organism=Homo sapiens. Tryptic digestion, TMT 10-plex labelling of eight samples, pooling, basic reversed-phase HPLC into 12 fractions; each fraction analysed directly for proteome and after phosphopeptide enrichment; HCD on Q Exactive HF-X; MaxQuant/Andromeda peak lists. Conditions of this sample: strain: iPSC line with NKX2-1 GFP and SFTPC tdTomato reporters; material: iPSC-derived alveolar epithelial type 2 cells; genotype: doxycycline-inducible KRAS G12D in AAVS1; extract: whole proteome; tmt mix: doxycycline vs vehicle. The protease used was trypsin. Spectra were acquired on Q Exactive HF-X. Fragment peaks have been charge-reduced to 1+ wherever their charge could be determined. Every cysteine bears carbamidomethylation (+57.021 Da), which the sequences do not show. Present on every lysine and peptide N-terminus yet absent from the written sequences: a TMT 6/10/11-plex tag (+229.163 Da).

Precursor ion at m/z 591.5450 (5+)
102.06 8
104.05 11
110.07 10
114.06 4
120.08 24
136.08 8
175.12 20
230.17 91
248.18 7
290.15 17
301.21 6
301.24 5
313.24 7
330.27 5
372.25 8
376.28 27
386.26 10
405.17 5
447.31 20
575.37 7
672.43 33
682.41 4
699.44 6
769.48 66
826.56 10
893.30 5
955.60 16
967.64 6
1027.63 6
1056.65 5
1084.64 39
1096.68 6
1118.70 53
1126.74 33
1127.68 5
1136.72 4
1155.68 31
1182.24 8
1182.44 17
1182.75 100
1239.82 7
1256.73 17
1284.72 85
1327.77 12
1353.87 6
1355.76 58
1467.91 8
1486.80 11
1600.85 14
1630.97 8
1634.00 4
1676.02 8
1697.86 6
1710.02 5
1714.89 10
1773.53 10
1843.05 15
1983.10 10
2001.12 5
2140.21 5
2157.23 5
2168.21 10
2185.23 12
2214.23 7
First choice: AAPKEEAEAMNNLKPPQAK
ID confidence: 99%
PTMs: only the fixed ones; Molecular formula: C119[13C]16H225N29[15N]4O37S; Mass error: +0.3 ppm; Share of listed intensity explained: 63%; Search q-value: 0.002; Species: Homo sapiens; Residues the ladder does not order: P3-K4
Fragment ions: 102.06 [Imm-E], 104.05 [Imm-M], 230.17 [whole tag], 301.21 [b1], 372.25 [b2], 376.28 [y1], 447.31 [y2], 575.37 [y3], 672.43 [y4], 699.44 [NNLK internal], 769.48 [y5], 826.56 [b4], 955.60 [b5], 1056.65 [a6], 1084.64 [b6], 1126.74 [y6], 1127.68 [a7], 1155.68 [b7], 1239.82 [y7], 1256.73 [a8], 1284.72 [b8], 1327.77 [a9], 1353.87 [y8], 1355.76 [b9], 1467.91 [y9], 1486.80 [b10], 1600.85 [b11], 1697.86 [b12-NH3], 1714.89 [b12], 2157.23 [a14], 2168.21 [b14-NH3], 2185.23 [b14]